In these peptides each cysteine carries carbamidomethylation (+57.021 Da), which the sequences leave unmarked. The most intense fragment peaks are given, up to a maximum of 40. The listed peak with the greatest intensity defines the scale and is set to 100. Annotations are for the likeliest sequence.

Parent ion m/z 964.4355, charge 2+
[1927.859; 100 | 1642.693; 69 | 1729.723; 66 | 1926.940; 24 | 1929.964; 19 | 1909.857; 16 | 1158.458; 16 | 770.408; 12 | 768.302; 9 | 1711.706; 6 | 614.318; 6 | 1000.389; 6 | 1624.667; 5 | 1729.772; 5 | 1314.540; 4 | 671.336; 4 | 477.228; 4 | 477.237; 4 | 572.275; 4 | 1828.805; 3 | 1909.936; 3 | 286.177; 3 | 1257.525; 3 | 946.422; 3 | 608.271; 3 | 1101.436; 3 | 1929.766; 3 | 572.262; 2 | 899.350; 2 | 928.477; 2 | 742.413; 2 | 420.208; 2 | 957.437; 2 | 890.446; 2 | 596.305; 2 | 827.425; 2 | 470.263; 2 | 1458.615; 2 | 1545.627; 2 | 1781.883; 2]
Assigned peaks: 420.208 = y4, 477.228 = y5 +G, 608.271 = y6 +M, 768.302 = y7 +C, 899.350 = y8 +M, 1000.389 = y9 +T, 1101.436 = y10 +T, 1158.458 = y11 +G, 1257.525 = y12 +V, 1314.540 = y13 +G, 1458.615 = y15 +GS, 1545.627 = y16 +S, 1642.693 = y17 +P, 1729.723 = y18 +S, 1828.805 = y19 +V, 286.177 = b3 +VVS, 470.263 = b5 +PS, 614.318 = b7 +GS, 671.336 = b8 +G, 770.408 = b9 +V, 827.425 = b10 +G, 928.477 = b11 +T, 1624.667 = y17-H2O, 1711.706 = y18-H2O, 596.305 = b7-H2O, 742.413 = a9, 1927.859 = prec
Possible peptides: {"VVSPSGSGVGTTMCMGN(deam)GTK": 0.95}
Mods: deamidation on N17
Chemical formula: C76H130N22O30S3
Calculated mass: 1926.8485 Da
Mass error: +4.1 ppm
Explained intensity: 80%
Backbone bonds with an ion: 15 of 19
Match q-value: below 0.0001
Protein match: Fibrobacter succinogenes major paralogous domain-containing protein (D1632_14015, A0A3M7LAZ6)
Protein positions: 422-441
Stretches of unproven order: G6-S7, N17-K20

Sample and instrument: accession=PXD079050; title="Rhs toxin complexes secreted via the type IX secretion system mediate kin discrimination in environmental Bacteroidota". Taxonomy: Chryseobacterium nematophagum. The sample: material: culture supernatant (secreted proteins); genotype: wild type; time: overnight culture; extract: TCA precipitation. Proteolytic enzyme: trypsin. MS/MS acquired on timsTOF HT.